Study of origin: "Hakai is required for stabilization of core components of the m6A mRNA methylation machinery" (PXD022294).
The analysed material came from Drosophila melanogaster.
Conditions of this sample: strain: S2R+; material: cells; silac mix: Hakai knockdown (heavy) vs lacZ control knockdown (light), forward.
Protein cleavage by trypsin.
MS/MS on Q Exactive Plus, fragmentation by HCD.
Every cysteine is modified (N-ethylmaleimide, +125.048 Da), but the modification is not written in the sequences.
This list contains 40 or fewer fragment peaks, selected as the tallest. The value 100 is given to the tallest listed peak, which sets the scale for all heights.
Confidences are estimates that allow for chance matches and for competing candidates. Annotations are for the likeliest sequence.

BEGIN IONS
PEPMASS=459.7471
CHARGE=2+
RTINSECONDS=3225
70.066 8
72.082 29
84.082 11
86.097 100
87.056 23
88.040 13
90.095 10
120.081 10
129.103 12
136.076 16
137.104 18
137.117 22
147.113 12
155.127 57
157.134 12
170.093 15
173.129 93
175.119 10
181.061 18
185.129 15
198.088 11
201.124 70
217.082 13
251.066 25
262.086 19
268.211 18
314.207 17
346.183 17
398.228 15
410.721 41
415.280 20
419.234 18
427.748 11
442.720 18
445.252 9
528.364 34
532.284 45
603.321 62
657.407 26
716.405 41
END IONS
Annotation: {"155.13": "y1+ +K(+8.01)", "268.21": "y2+ +I", "415.28": "y3+ +F", "528.36": "y4+ +I", "657.41": "y5+ +E", "262.09": "b2+ +NM(+15.99)", "137.12": "y1-H2O+", "198.09": "b2-CH4SO+", "87.06": "a1+", "427.75": "precursor-CH4SO++", "86.10": "imm L/I", "120.08": "imm F"}
Peptide: NM(+15.99)EIFIK(+8.01) (99%)
Molecular formula: C35[13C]6H67N7[15N]2O12S
Precursor error: +2.7 ppm
Matched intensity: 34%
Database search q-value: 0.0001
From protein: Proline dehydrogenase 1, mitochondrial (slgA, Q04499)
Protein positions: 272-278
Measured neutral mass: 917.480 Da
Order not shown by the fragments: N1-M2